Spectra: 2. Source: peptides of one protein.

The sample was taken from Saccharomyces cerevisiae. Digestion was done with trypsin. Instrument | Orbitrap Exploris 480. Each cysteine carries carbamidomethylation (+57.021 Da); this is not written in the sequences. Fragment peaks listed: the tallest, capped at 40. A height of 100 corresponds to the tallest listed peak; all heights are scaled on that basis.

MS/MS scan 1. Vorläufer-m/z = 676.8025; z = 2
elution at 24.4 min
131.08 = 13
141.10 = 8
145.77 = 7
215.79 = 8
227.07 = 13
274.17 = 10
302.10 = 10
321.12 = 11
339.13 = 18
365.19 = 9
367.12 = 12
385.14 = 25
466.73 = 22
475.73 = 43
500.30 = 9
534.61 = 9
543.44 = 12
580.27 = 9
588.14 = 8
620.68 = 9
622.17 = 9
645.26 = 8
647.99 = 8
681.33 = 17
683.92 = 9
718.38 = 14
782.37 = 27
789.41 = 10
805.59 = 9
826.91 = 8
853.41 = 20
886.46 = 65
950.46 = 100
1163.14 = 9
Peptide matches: {"EDGTPATTSQM(+15.99)AK": "99%"}
Peaks accounted for:
m/z 227.07: b2-H2O
m/z 302.10: b3
m/z 365.19: y3
m/z 385.14: b4-H2O
m/z 466.73: y9-H2O 2+
m/z 475.73: y9 2+
m/z 580.27: y5
m/z 681.33: y6
m/z 782.37: y7
m/z 789.41: y8-CH4SO
m/z 853.41: y8
m/z 886.46: y9-CH4SO
m/z 950.46: y9

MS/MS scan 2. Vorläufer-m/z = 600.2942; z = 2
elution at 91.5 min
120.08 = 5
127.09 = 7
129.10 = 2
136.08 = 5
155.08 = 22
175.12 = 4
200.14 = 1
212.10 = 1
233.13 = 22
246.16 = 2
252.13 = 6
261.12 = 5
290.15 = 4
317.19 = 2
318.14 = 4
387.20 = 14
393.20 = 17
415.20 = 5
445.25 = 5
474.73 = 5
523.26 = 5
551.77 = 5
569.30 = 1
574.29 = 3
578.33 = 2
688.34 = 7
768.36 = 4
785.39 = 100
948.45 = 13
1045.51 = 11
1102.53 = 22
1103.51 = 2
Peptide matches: {"PGPYPNEQAAR": "99%"}
Peaks accounted for:
m/z 127.09: a2
m/z 136.08: immonium Y
m/z 155.08: b2
m/z 175.12: y1
m/z 212.10: internal PN
m/z 233.13: internal PY-CO
m/z 246.16: y2
m/z 252.13: b3
m/z 261.12: internal PY
m/z 317.19: y3
m/z 318.14: internal GPY
m/z 387.20: a4
m/z 393.20: y7 2+
m/z 415.20: b4
m/z 445.25: y4
m/z 474.73: y8 2+
m/z 523.26: y9 2+
m/z 551.77: y10 2+
m/z 574.29: y5
m/z 688.34: y6
m/z 785.39: y7
m/z 948.45: y8
m/z 1045.51: y9
m/z 1102.53: y10

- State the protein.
  Cytochrome c1, heme protein, mitochondrial (CYT1, P07143).

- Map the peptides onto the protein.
  PGPYPNEQAAR (156-166), EDGTPATTSQMAK (237-249).

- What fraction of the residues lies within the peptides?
  Covered residues: 24/309 (8%).